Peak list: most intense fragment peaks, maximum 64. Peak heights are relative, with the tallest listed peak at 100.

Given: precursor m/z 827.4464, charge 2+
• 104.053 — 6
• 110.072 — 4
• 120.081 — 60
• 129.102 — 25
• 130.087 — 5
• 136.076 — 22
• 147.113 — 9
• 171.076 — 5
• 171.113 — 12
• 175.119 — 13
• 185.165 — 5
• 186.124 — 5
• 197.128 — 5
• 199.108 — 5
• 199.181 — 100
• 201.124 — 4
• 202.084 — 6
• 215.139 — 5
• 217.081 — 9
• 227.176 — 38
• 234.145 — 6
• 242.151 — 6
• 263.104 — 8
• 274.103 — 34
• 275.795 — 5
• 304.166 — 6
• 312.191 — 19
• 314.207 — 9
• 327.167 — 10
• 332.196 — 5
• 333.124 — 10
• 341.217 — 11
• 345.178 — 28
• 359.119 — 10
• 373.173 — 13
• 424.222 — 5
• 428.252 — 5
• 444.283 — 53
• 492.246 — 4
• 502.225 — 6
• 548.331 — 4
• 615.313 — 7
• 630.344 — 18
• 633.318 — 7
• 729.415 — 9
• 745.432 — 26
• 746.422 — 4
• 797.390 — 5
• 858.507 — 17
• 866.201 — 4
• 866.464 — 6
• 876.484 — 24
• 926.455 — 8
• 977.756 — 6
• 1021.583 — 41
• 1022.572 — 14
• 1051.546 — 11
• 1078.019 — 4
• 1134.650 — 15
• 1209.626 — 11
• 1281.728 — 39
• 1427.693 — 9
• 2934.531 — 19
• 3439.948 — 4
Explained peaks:
m/z 147.11: y1 +K
m/z 234.15: y2 +S
m/z 444.28: y4 +PL
m/z 745.43: y7 +GML
m/z 858.51: y8 +I
m/z 1021.58: y9 +Y
m/z 1134.65: y10 +I
m/z 1281.73: y11 +F
m/z 217.08: b2 +TD
m/z 274.10: b3 +G
m/z 373.17: b4 +V
m/z 633.32: b6 +FI
m/z 129.10: y1-H2O
m/z 130.09: y1-NH3
m/z 502.23: b5-H2O
m/z 615.31: b6-H2O
m/z 345.18: a4
m/z 171.11: int(IG)
m/z 201.12: int(LS)
m/z 304.17: int(GVF)
m/z 424.22: int(FIY)
m/z 104.05: imm. M
m/z 120.08: imm. F
m/z 136.08: imm. Y
Leading candidate: TDGVFIYIGMLPLSK, confident, 99%
Monoisotopic mass: 1652.8848 Da; Share of listed intensity explained: 50%; Bonds covered: 10 of 14; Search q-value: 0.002; From protein: Thioredoxin reductase (trxB, P80880); Species: Bacillus subtilis

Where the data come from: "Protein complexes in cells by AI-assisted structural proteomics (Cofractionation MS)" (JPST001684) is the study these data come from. Organism: Bacillus subtilis subsp. subtilis str. 168. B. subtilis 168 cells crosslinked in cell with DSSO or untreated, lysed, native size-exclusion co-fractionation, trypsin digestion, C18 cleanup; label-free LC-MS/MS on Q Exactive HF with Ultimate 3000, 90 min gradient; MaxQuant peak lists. Recorded for this sample: strain: 168. The peptides come from proteins digested with trypsin.